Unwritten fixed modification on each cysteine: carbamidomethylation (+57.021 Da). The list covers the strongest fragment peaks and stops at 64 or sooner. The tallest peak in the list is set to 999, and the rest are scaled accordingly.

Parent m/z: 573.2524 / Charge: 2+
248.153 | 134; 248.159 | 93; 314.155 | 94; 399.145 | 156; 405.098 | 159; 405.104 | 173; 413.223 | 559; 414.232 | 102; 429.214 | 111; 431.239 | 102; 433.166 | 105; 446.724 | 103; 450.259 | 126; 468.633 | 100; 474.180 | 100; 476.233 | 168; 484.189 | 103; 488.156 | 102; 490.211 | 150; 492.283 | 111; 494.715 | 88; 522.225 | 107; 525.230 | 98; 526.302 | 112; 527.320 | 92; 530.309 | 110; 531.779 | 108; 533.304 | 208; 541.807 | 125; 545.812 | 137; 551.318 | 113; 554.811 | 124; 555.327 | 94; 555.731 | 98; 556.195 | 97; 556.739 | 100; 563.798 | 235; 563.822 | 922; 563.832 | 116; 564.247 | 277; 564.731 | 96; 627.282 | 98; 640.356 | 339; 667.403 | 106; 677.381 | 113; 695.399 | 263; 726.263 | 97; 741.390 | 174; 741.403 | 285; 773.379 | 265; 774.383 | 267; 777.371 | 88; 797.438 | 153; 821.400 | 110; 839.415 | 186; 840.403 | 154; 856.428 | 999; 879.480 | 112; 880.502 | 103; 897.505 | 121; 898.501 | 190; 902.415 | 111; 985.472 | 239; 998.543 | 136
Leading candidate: CEDTNLTHR
Reliability: near certain
Monoisotopic mass: 1144.4931 Da
Explained intensity: 30%
Precursor neutral mass: 1144.490 Da
What each peak is:
248.153 | 134 "n/a"; 248.159 | 93 "n/a"; 314.155 | 94 "n/a"; 399.145 | 156 "n/a"; 405.098 | 159 "n/a"; 405.104 | 173 "b3"; 413.223 | 559 "y3"; 414.232 | 102 "n/a"; 429.214 | 111 "n/a"; 431.239 | 102 "n/a"; 433.166 | 105 "n/a"; 446.724 | 103 "n/a"; 450.259 | 126 "n/a"; 468.633 | 100 "n/a"; 474.180 | 100 "n/a"; 476.233 | 168 "n/a"; 484.189 | 103 "n/a"; 488.156 | 102 "n/a"; 490.211 | 150 "n/a"; 492.283 | 111 "n/a"; 494.715 | 88 "n/a"; 522.225 | 107 "n/a"; 525.230 | 98 "n/a"; 526.302 | 112 "y4"; 527.320 | 92 "n/a"; 530.309 | 110 "n/a"; 531.779 | 108 "n/a"; 533.304 | 208 "n/a"; 541.807 | 125 "n/a"; 545.812 | 137 "n/a"; 551.318 | 113 "n/a"; 554.811 | 124 "n/a"; 555.327 | 94 "n/a"; 555.731 | 98 "n/a"; 556.195 | 97 "n/a"; 556.739 | 100 "n/a"; 563.798 | 235 "n/a"; 563.822 | 922 "n/a"; 563.832 | 116 "n/a"; 564.247 | 277 "prec-H2O(2+)"; 564.731 | 96 "prec-NH3(2+)"; 627.282 | 98 "n/a"; 640.356 | 339 "y5"; 667.403 | 106 "n/a"; 677.381 | 113 "n/a"; 695.399 | 263 "n/a"; 726.263 | 97 "n/a"; 741.390 | 174 "n/a"; 741.403 | 285 "y6"; 773.379 | 265 "n/a"; 774.383 | 267 "n/a"; 777.371 | 88 "n/a"; 797.438 | 153 "n/a"; 821.400 | 110 "n/a"; 839.415 | 186 "y7-NH3"; 840.403 | 154 "n/a"; 856.428 | 999 "y7"; 879.480 | 112 "n/a"; 880.502 | 103 "n/a"; 897.505 | 121 "n/a"; 898.501 | 190 "n/a"; 902.415 | 111 "n/a"; 985.472 | 239 "y8"; 998.543 | 136 "n/a"

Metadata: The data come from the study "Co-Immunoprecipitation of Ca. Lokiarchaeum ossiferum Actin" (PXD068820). The sample under study is from Candidatus Lokiarchaeum ossiferum. Experimental condition: material: formaldehyde-crosslinked cell lysate; treatment: anti-Lokiactin antibody pull-down; extract: immunoprecipitation, on-bead digest. Proteolysis was carried out with trypsin. The instrument was timsTOF HT.